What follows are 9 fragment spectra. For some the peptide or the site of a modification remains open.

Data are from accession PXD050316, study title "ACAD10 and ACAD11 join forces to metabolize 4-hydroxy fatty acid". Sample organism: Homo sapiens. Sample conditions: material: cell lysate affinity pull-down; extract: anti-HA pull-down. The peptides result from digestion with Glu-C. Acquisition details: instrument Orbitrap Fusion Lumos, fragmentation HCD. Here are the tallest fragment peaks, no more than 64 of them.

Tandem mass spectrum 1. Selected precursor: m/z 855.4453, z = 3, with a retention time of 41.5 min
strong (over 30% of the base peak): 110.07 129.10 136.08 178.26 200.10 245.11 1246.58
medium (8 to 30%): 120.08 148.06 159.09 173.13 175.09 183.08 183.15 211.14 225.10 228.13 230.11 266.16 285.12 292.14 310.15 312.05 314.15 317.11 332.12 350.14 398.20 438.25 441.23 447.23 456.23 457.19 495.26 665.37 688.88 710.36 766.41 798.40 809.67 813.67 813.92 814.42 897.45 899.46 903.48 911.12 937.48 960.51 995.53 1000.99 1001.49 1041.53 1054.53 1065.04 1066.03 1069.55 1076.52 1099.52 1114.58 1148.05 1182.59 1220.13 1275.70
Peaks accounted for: 148.06 y1, 285.12 y2, 398.20 y3, 495.26 y4, 937.48 y9, 1275.70 y12, 688.88 y13++, 903.48 y17++, 995.53 y19++, 200.10 b2, 314.15 b3, 813.92 b15++, 183.08 b2-NH3, 1054.53 b10-H2O, 228.13 internal GGL, 110.07 imm. H, 814.42 b15++ isotope
First choice: AQNLM[+15.9949]ALTNVDTPLKGGLNTPLHE at M+1
How sure: 99%
Next best: n/a
Source protein: Cell division cycle 5-like protein (CDC5L, Q99459) | Order taken from the database: A1-Q2, L4-M5, A6-L7, T8-D11, P13-K15, G16-T20

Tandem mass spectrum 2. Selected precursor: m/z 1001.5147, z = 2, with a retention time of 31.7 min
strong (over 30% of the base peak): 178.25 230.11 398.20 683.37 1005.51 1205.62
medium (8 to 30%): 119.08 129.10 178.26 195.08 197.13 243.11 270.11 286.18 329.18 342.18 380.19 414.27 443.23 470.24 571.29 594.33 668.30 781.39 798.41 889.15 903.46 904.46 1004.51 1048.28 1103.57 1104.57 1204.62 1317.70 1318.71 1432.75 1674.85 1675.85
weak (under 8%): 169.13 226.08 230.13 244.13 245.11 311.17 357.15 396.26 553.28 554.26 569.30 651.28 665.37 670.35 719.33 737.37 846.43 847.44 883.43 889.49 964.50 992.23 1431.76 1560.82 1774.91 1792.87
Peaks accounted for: 286.18 y3, 414.27 y4, 683.37 y7, 846.43 y8, 903.46 y9, 1004.51 y10, 1103.57 y11, 1204.62 y12, 1317.70 y13, 1431.76 y14, 230.11 b2, 329.18 b3, 443.23 b4, 571.29 b5, 798.41 b7, 396.26 y4-H2O, 665.37 y7-H2O, 311.17 b3-H2O, 553.28 b5-H2O, 554.26 b5-NH3, 668.30 b6-NH3, 781.39 b7-NH3, 169.13 internal PV-CO, 197.13 internal PV, 243.11 internal NQ, 244.13 internal DK, 270.11 internal PGD, 342.18 internal QVN, 357.15 internal NQN, 398.20 internal PGDK, 470.24 internal QVNQ, 594.33 internal PGDKPV, 1104.57 y11 isotope, 1318.71 y13 isotope
First choice: TQVNQNITVTGYPGDKPVA
How sure: 99%
Next best: n/a
Source protein: Glutamyl endopeptidase (sspA, P0C1U8) | Order taken from the database: T1-Q2, P13-D15, P17-A19

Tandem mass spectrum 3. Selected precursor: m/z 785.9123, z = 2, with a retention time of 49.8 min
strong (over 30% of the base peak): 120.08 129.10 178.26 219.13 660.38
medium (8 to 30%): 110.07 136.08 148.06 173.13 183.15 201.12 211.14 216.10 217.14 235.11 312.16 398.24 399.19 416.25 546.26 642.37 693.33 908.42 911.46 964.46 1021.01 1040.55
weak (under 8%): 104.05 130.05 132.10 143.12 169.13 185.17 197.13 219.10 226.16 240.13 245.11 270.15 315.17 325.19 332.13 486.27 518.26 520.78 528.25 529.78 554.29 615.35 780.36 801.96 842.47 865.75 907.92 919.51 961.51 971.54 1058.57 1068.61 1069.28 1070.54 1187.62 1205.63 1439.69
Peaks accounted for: 132.10 y1, 219.13 y2, 911.46 y8, 660.38 b6, 971.54 b9, 486.27 b9++, 1058.57 b10, 529.78 b10++, 1205.63 b11, 201.12 y2-H2O, 642.37 b6-H2O, 1040.55 b10-H2O, 520.78 b10-H2O++, 1187.62 b11-H2O, 217.14 a2, 312.16 internal PVD, 399.19 internal PVDS, 416.25 internal KTSV, 546.26 internal PVDSF, 693.33 internal PVDSFF, 104.05 imm. M, 120.08 imm. F
First choice: MLKTSVPVDSFFSL
How sure: 90%
Next best: n/a
Source protein: Acyl-CoA dehydrogenase family member 10 (ACAD10, Q6JQN1) | Order taken from the database: M1-V6, P7-D9

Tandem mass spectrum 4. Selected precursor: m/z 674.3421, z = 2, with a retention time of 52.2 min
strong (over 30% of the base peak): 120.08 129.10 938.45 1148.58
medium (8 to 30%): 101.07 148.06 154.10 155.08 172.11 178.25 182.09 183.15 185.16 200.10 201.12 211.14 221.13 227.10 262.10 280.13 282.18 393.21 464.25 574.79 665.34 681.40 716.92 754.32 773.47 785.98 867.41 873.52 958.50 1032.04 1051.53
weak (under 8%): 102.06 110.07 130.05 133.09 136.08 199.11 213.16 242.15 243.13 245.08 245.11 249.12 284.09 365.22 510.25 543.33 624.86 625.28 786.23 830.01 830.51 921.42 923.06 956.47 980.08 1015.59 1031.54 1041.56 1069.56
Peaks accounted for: 148.06 y1, 262.10 y2, 625.28 y5, 754.32 y6, 867.41 y7, 938.45 y8, 1051.53 y9, 1148.58 y10, 200.10 b2, 130.05 y1-H2O, 245.08 y2-NH3, 921.42 y8-NH3, 182.09 b2-H2O, 280.13 b3-NH3, 393.21 b4-NH3, 464.25 b5-NH3, 956.47 b9-NH3, 1069.56 b10-NH3, 101.07 a1, 172.11 a2, 665.34 parent-H2O++, 183.15 internal PL-CO, 211.14 internal PL, 243.13 internal IE, 282.18 internal APL, 102.06 imm. E
First choice: QAPLAIEDLLNE + a sodium ion in place of a proton (+21.982 Da) (site open)
How sure: 90%
Next best: n/a
Source protein: Ribosomal RNA processing protein 1 homolog A (RRP1, P56182)

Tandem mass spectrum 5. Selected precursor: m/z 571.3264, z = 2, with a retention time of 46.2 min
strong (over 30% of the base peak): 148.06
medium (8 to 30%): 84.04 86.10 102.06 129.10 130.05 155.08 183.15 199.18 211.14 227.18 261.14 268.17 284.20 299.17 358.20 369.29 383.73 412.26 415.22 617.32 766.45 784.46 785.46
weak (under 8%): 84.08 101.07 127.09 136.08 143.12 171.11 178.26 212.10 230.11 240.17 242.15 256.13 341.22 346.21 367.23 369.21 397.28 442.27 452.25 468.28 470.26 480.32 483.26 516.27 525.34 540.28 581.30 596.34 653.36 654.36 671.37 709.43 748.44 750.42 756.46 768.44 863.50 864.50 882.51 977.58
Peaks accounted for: 148.06 y1, 261.14 y2, 358.20 y3, 415.22 y4, 516.27 y5, 617.32 y6, 227.18 b2, 284.20 b3, 397.28 b4, 525.34 b5, 784.46 b8, 130.05 y1-H2O, 709.43 b7-H2O, 766.45 b8-H2O, 863.50 b9-H2O, 199.18 a2, 369.29 a4, 756.46 a8, 127.09 internal GP-CO, 143.12 internal LG-CO, 155.08 internal GP, 171.11 internal LG, 183.15 internal PL-CO, 211.14 internal PL, 212.10 internal QT-H2O, 230.11 internal QT, 242.15 internal IQ, 256.13 internal TGP, 268.17 internal GPL, 299.17 internal GIQ, 369.21 internal TGPL, 412.26 internal LGIQ, 84.04 imm. E-H2O, 86.10 imm. L/I, 101.07 imm. Q, 102.06 imm. E, 785.46 b8 isotope
First choice: LLGIQTTGPLE
How sure: 99%
Next best: n/a
Source protein: Acyl-CoA dehydrogenase family member 10 (ACAD10, Q6JQN1) | Order taken from the database: none

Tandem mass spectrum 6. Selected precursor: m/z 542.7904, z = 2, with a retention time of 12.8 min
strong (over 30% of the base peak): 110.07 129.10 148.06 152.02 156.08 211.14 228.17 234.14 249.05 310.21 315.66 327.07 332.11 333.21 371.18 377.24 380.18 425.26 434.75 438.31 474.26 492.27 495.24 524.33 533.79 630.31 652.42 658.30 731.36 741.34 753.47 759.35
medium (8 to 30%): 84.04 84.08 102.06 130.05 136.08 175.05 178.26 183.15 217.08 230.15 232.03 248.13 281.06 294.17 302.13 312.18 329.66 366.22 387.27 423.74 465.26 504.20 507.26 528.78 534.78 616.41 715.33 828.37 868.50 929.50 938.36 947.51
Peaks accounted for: 156.08 y1, 312.18 y2, 425.26 y3, 524.33 y4, 652.42 y5, 753.47 y6, 377.24 y6++, 868.50 y7, 434.75 y7++, 492.27 y8++, 217.08 b2, 332.11 b3, 929.50 b8, 465.26 b8++, 294.17 y2-H2O, 533.79 parent-H2O++, 84.08 imm. K-NH3, 110.07 imm. H
First choice: TN[+0.9840]DTKVLRH
How sure: 99%
Next best: n/a
Source protein: Keratin, type I cytoskeletal 18 (KRT18, P05783) | Order taken from the database: none

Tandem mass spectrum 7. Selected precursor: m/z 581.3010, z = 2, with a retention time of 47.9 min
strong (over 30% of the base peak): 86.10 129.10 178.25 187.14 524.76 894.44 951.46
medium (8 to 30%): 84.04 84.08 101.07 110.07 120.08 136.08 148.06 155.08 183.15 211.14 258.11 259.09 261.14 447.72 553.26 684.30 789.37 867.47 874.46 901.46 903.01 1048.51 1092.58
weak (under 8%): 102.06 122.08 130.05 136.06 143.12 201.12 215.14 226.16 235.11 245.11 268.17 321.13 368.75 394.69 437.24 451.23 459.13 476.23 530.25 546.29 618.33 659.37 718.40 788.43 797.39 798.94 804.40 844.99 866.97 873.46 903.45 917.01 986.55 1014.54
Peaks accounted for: -
First choice: not identified

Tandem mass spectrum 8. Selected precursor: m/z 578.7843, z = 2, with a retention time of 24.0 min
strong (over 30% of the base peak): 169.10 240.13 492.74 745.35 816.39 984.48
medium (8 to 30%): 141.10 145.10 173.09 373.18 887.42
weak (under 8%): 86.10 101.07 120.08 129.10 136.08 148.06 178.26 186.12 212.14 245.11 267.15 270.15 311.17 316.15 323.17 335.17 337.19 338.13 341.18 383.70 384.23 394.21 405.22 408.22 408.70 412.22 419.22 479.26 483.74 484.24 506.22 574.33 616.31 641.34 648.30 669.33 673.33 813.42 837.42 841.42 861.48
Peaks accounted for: -
First choice: unknown

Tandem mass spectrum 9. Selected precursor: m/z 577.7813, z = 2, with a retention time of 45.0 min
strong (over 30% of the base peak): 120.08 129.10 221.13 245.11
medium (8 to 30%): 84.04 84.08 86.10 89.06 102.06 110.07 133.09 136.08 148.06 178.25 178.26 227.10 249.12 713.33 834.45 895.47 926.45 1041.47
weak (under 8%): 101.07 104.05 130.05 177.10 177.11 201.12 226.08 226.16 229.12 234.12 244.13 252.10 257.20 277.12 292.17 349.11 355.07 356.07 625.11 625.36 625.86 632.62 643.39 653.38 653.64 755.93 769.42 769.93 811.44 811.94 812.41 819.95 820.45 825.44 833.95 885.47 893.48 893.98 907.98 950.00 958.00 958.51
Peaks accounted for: 148.06 y1, 713.33 y6, 812.41 y7, 926.45 y8, 1041.47 y9, 229.12 b2, 130.05 y1-H2O, 201.12 a2, 84.04 imm. E-H2O, 86.10 imm. L/I, 102.06 imm. E
First choice: LDNVSTLLEE plus a sodium ion in place of a proton (+21.982 Da), site not determined
How sure: 40%
Next best: n/a